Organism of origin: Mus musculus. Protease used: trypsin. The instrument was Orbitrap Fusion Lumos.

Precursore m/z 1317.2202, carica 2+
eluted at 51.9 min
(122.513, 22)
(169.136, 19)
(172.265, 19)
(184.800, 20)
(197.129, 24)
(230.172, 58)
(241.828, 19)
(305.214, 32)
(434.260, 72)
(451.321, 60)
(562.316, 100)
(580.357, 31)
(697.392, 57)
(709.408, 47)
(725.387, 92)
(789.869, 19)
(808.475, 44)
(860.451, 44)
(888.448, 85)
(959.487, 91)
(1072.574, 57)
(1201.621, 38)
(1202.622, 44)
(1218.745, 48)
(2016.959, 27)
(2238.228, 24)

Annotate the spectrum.
451.32 is y1 +K[+304.2071] | 580.36 is y2 +E | 709.41 is y3 +E | 808.48 is y4 +V | 1218.75 is y8 | 434.26 is b1 +[+304.2071]-E | 562.32 is b2 +Q | 725.39 is b3 +Y | 888.45 is b4 +Y | 959.49 is b5 +A | 1072.57 is b6 +I | 1201.62 is b7 +E | 697.39 is a3 | 860.45 is a4 | 169.14 is int(PV-28) | 197.13 is int(PV) | 305.21 is tag ion | 1202.62 is b7 M+1

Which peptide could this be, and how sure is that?
  [+304.2071]-EQYYAIEVDPVLTVEEK[+304.2071]: 99%